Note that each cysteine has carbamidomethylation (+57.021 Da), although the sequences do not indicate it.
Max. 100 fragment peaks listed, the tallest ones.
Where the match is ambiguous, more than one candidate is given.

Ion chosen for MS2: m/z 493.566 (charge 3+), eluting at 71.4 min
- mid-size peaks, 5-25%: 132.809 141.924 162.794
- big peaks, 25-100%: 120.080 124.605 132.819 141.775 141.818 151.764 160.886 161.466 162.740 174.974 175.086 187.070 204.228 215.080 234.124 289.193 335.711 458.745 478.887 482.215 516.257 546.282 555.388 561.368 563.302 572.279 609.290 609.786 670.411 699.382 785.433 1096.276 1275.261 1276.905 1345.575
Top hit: NFGEDMDDER(+6)LK(+4) [confident, 99%]
PTMs: a heavy SILAC label on R10 and a SILAC label on K12
Elemental formula: C54[13C]6H89[2H]4N17O24S
Calculated mass: 1477.6752 Da
Share of listed intensity explained: 34%
Bond coverage: 6 of 11
Neutral mass: 1477.676 Da
Matched peaks: 555.388: y4; 670.411: y5; 335.711: y5++; 785.433: y6; 458.745: y7++; 516.257: y8++; 609.290: y10++; 234.124: a2; 120.080: immonium F

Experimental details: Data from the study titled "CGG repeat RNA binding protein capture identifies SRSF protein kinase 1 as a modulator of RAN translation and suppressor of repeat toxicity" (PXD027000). This one is from Homo sapiens. Conditions of this sample: strain: HEK293T; material: cells; extract: FLAG pull-down of PP7-tagged RNA. Protease for the digest: trypsin. Note that the data were acquired on Orbitrap Fusion with HCD fragmentation.